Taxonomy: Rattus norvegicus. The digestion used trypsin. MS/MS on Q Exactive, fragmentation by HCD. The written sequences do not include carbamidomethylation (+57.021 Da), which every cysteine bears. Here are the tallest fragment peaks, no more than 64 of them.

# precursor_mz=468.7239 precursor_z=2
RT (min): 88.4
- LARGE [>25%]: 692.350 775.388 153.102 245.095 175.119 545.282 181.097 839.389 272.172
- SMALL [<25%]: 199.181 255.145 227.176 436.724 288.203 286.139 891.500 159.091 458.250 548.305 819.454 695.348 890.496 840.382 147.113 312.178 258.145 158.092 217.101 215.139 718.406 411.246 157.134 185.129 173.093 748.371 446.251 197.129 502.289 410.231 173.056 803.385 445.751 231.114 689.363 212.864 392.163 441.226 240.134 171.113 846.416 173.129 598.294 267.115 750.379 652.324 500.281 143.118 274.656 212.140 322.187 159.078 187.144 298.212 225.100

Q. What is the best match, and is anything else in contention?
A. PM(+15.99)FSWPR (99%)

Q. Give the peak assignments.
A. 158.092 (y(1)-17), 159.091 (immonium W), 175.119 (y(1)), 181.097 (b(2)-64), 217.101 (a(2)), 245.095 (b(2)), 255.145 (y(2)-17), 272.172 (y(2)), 392.163 (b(3)), 436.724 (prec-64^2), 441.226 (y(3)-17), 458.250 (y(3)), 545.282 (y(4)), 692.350 (y(5)), 775.388 (y(6)-64), 839.389 (y(6))

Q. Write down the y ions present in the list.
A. y1, y2, y3, y4, y5 and y6.

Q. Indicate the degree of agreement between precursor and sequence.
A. We calculate m/z 468.7235, so the error is +0.9 ppm.

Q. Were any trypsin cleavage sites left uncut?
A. Zero missed sites.

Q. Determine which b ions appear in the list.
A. b2 and b3.